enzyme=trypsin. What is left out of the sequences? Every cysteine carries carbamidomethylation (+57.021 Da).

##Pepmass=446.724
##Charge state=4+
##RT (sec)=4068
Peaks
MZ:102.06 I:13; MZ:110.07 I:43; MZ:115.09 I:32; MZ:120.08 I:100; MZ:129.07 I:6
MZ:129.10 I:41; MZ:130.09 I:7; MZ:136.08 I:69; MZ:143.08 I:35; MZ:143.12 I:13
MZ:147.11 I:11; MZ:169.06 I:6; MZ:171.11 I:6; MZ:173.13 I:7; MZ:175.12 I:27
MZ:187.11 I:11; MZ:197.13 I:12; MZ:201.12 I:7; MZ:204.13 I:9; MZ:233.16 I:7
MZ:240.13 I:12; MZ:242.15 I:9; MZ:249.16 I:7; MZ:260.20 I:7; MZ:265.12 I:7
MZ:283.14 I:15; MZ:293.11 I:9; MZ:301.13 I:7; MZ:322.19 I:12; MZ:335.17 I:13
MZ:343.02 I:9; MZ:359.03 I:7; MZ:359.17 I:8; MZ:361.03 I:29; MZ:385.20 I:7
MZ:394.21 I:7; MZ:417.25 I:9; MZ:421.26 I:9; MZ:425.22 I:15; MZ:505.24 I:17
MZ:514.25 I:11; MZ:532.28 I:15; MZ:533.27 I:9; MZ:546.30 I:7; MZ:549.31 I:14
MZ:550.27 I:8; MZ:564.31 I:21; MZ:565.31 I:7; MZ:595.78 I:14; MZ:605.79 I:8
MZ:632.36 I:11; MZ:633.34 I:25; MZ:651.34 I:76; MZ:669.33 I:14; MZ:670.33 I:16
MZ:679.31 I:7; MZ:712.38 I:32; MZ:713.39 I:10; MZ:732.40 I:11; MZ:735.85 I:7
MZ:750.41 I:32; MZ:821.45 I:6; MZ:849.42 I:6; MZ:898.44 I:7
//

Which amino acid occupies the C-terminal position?
R, arginine.

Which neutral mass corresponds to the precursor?
It comes to 1782.867 Da, via (m/z − 1.00728) × 4.

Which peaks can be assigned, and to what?
175.12: y1 +R
322.19: y2 +F
421.26: y3 +V
549.31: y4 +Q
712.38: y5 +Y
849.42: y6 +H
425.22: y6++
550.27: y8++ +SY
679.31: y10++ +EE
735.85: y11++ +L
605.79: y9-H2O++
169.06: b2-NH3
102.06: immonium E
110.07: immonium H
120.08: immonium F
136.08: immonium Y

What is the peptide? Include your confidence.
GQKLEESYHYQVFR (confidence 0.99)

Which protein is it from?
Spectrin alpha chain, erythrocytic 1 (Spta1, P08032), residues 45 to 58.

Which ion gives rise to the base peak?
Ion: immonium F. m/z: 120.08. Corresponds to the immonium ion of phenylalanine.

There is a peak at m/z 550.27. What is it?
For m/z 550.27, the assignment is y8++: the last 8 residues (SYHYQVFR), charge 2+.